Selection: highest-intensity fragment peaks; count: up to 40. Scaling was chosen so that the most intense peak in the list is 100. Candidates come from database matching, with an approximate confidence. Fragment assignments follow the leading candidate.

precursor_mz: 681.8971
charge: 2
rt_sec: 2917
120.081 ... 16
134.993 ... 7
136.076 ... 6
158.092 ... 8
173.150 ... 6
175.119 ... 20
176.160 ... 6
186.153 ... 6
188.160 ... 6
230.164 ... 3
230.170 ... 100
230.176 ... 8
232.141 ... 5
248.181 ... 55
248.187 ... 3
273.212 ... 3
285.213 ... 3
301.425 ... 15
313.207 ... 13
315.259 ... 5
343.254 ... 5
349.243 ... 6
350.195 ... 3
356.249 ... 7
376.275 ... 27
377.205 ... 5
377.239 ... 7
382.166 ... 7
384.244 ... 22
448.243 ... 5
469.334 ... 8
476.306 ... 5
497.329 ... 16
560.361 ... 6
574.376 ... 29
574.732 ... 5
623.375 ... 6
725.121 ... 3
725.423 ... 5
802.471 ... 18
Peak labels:
- y1 +K(+229.16), 376.275
- y3 +PT, 574.376
- y5 +PM, 802.471
- b1 +(+229.16)-M(+15.99), 377.205
- b2 +A, 448.243
- b2-64, 384.244
- b3-64, 497.329
- b5-64, 725.423
- whole tag, 230.170
Assignment: (+229.16)-M(+15.99)ALPMPTK(+229.16) [high, 98%]
PTMs: a TMT 6/10/11-plex tag on the N-terminus, oxidation on M1 and a TMT 6/10/11-plex tag on K8
Molecular formula: C55[13C]8H109N11[15N]2O15S2
Mass error: -1.5 ppm
Share of listed intensity explained: 46%
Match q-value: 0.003
Protein: Disco-interacting protein 2 homolog B (Dip2b, Q3UH60)
Residues: 118-125
Protein's organism: Mus musculus

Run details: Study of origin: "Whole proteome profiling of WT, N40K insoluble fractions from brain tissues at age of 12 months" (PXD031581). Sampled organism(s): Mus musculus. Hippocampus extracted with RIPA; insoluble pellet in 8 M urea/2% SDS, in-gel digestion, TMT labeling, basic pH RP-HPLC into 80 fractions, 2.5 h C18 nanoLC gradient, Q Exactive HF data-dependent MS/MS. The sample: run type: fraction series; material: hippocampus; time: 12 months of age; extract: RIPA-insoluble fraction (8 M urea, 2% SDS); tmt mix: wild type and N40K transgenic; fraction: 33. Proteolytic enzyme: trypsin. The instrument in this experiment was Q Exactive HF; ions were fragmented by HCD.